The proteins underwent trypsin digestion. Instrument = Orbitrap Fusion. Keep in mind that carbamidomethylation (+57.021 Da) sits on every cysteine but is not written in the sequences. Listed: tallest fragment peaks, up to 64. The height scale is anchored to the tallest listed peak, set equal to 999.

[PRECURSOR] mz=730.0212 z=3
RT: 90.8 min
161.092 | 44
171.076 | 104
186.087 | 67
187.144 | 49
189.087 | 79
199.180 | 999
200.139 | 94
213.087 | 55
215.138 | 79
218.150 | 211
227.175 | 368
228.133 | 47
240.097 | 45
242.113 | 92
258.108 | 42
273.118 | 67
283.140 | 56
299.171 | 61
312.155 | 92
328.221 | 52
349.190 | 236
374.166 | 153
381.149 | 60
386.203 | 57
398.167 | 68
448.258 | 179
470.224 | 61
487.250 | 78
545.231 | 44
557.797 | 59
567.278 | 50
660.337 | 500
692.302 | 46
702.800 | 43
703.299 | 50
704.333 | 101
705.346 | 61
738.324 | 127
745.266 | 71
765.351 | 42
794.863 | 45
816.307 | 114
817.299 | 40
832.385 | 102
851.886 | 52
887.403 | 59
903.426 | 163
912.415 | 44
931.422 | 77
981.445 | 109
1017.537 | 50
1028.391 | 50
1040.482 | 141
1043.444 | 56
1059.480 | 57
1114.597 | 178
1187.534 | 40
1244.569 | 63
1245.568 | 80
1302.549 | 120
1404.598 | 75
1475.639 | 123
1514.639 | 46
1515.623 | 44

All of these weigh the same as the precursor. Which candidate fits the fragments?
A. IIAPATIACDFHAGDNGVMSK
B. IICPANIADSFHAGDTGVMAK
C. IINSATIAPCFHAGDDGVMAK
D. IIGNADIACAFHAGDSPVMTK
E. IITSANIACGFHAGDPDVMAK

Candidate E. b and y ion matches: 2 for A, 6 for B, 10 for C, 2 for D and 18 for E.

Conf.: confident, 99%
Assigned peaks:
- 218.15: y2
- 349.19: y3
- 448.26: y4
- 660.34: y6
- 832.39: y8
- 903.43: y9
- 1040.48: y10
- 1244.57: y12
- 1404.60: y13
- 702.80: y13 2+
- 1475.64: y14
- 738.32: y14 2+
- 794.86: y15 2+
- 851.89: y16 2+
- 887.40: y17 2+
- 981.45: y19 2+
- 227.18: b2
- 328.22: b3
- 200.14: y2-H2O
- 199.18: a2
- 161.09: internal-TS-CO
- 171.08: internal-TS-H2O
- 186.09: internal-AN
- 187.14: internal-IT-CO
- 189.09: internal-TS
- 213.09: internal-DP
- 215.14: internal-IT
- 228.13: internal-NI
- 273.12: internal-SAN
- 299.17: internal-ANI
- 312.16: internal-PDV
- 374.17: internal-TSAN
- 381.15: internal-HAGD
- 386.20: internal-SANI
- 703.30: y13 2+ iso1
- 1245.57: y12 iso1